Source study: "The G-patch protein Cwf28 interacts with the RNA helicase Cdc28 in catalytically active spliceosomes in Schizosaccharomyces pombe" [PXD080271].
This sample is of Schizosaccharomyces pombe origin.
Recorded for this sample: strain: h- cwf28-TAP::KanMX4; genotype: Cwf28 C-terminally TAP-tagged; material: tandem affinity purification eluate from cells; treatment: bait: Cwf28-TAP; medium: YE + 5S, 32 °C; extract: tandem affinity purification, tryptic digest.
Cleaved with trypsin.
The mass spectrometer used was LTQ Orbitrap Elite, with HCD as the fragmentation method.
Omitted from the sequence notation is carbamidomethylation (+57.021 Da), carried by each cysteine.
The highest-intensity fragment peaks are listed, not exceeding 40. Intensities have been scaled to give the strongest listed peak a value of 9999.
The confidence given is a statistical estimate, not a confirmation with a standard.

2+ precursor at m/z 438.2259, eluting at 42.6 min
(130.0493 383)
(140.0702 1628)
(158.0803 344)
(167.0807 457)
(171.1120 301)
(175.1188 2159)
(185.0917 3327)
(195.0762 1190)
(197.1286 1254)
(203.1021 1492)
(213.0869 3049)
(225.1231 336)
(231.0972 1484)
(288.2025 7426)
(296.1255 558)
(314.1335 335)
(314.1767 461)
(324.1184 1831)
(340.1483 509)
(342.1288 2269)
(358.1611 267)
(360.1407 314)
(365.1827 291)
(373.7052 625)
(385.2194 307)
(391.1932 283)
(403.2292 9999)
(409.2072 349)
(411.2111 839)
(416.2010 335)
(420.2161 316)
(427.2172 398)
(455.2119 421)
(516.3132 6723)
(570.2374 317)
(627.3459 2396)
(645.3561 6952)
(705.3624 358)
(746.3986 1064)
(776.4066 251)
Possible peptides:
1. ETELDLR, 0.99
Mods: none | Calculated mass: 874.4396 Da | Precursor error: -2.7 ppm | Matched intensity: 76% | From protein: U2 small nuclear ribonucleoprotein A' (lea1, Q9USX8) | Location: 20-26 | Protein's organism: Schizosaccharomyces pombe | Precursor neutral mass: 874.437 Da | Order not fixed by the main ion series: none
Peak identities: 175.1188 [y(1) +R] | 288.2025 [y(2) +L] | 403.2292 [y(3) +D] | 516.3132 [y(4) +L] | 645.3561 [y(5) +E] | 746.3986 [y(6) +T] | 373.7052 [y(6)++] | 231.0972 [b(2) +ET] | 360.1407 [b(3) +E] | 385.2194 [y(3)-H2O] | 627.3459 [y(5)-H2O] | 314.1767 [y(5)-H2O++] | 213.0869 [b(2)-H2O] | 342.1288 [b(3)-H2O] | 455.2119 [b(4)-H2O] | 570.2374 [b(5)-H2O] | 203.1021 [a(2)] | 340.1483 [int ELD-H2O] | 358.1611 [int ELD]